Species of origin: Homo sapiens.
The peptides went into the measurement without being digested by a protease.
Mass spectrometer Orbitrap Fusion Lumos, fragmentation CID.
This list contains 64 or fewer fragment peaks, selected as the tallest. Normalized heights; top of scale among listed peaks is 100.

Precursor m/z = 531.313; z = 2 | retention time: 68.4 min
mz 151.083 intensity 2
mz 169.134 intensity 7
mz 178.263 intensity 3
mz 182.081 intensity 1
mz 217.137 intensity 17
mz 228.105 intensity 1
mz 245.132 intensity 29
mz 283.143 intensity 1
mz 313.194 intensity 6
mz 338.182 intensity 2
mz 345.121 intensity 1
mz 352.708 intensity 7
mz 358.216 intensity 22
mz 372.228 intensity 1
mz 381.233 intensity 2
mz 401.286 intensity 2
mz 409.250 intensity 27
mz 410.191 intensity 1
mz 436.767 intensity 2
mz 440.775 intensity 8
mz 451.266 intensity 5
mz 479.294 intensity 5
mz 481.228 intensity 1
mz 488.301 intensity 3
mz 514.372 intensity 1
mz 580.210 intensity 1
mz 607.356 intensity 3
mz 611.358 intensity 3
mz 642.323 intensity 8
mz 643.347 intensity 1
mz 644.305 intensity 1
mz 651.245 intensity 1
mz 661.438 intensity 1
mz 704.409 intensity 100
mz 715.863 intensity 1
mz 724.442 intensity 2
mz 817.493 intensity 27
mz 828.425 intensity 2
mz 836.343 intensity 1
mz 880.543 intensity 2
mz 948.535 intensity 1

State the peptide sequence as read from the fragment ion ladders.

A precursor at m/z 531.313 with charge 2+ means a neutral mass of 1060.611 Da.

Stepping through the y ions from the C-terminus, beginning from water plus a proton (19.018):
y1 182.081: +163.063 = Y
y2 338.182: +156.101 = R
y3 451.266: +113.084 = L/I
y? 607.356: +156.090 = possibly R, or G + V
y? 704.409: +97.053 = P
y? 817.493: +113.084 = L/I
y? 948.535: +131.042 = M
Step from the final y ion to the whole peptide (MH+): 113.08 = L/I

b series | from N-terminus | start H+ (1.007):
b2 245.132: +244.125 = possibly F + P, or L/I + M
b3 358.216: +113.084 = L/I
b? 611.358: +253.142 = possibly P + R
b? 724.442: +113.084 = L/I
b? 880.543: +156.101 = R
(MH+ - H2O) less the final b ion: 163.07 = Y

What the steps support is LMLP[gap 156.090]LRY; they leave the rest open. Read L as L or I.

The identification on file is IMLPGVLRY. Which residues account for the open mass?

156.090: GV, 156.090 by calculation
Total: 1060.610 Da calculated, 1060.611 Da from the precursor.

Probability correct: 0.99
Ion assignments: 182.08 = y_1 | 338.18 = y_2 | 451.27 = y_3 | 607.36 = y_5 | 704.41 = y_6 | 352.71 = y_6^2 | 817.49 = y_7 | 409.25 = y_7^2 | 948.54 = y_8 | 245.13 = b_2 | 358.22 = b_3 | 611.36 = b_6 | 724.44 = b_7 | 880.54 = b_8 | 440.78 = b_8^2 | 217.14 = a_2